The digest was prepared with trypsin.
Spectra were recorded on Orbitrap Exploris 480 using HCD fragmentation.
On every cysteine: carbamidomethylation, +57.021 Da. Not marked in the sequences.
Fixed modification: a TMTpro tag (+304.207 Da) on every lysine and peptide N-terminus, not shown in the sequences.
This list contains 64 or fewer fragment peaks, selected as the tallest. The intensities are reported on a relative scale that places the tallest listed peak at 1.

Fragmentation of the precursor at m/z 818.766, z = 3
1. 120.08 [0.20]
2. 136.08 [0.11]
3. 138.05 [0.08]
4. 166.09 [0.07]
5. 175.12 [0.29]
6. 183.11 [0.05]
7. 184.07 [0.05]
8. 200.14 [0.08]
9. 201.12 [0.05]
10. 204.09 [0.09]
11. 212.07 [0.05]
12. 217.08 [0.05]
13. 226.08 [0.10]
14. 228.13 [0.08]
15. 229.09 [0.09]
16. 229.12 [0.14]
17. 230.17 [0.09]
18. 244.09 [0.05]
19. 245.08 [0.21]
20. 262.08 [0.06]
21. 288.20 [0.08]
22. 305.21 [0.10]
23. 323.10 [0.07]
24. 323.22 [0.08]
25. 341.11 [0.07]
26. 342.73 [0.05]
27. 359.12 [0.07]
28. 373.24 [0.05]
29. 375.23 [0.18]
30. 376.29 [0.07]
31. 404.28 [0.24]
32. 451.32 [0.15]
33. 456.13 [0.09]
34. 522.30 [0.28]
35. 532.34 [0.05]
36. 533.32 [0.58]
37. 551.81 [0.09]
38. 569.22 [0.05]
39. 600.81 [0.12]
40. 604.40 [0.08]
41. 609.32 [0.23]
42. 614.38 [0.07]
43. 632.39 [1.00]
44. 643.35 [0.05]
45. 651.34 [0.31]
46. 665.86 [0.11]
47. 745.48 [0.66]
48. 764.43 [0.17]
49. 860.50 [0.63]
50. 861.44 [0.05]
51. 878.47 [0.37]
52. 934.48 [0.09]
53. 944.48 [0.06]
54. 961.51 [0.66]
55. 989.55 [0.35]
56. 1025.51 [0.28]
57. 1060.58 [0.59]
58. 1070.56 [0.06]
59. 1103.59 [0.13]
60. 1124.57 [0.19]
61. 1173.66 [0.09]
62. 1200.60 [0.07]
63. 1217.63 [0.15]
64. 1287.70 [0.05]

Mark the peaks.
[(175.12, "y1"), (288.20, "y2"), (375.23, "y3"), (522.30, "y4"), (651.34, "y5"), (764.43, "y6"), (878.47, "y7"), (1025.51, "y8"), (1124.57, "y9"), (404.28, "b1"), (533.32, "b2"), (632.39, "b3"), (745.48, "b4"), (860.50, "b5"), (989.55, "b6"), (1103.59, "b7"), (1217.63, "b8"), (861.44, "y7-NH3"), (961.51, "y8-CH4SO"), (1060.58, "y9-CH4SO"), (1173.66, "y10-CH4SO"), (1287.70, "y11-CH4SO"), (614.38, "b3-H2O"), (1200.60, "b8-NH3"), (376.29, "a1"), (604.40, "a3"), (183.11, "internal-SI-H2O"), (200.14, "internal-NL-CO"), (201.12, "internal-SI"), (217.08, "internal-DE-CO"), (226.08, "internal-EN-H2O"), (228.13, "internal-NL"), (229.09, "internal-NN"), (229.12, "internal-EV"), (244.09, "internal-EN"), (245.08, "internal-DE"), (262.08, "internal-M[Oxidation]N"), (341.11, "internal-DEN-H2O"), (359.12, "internal-DEN"), (120.08, "immonium F"), (305.21, "tag ion")]

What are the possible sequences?
VEVLDENNLVM[Oxidation]NLEFSIR (confidence 0.99)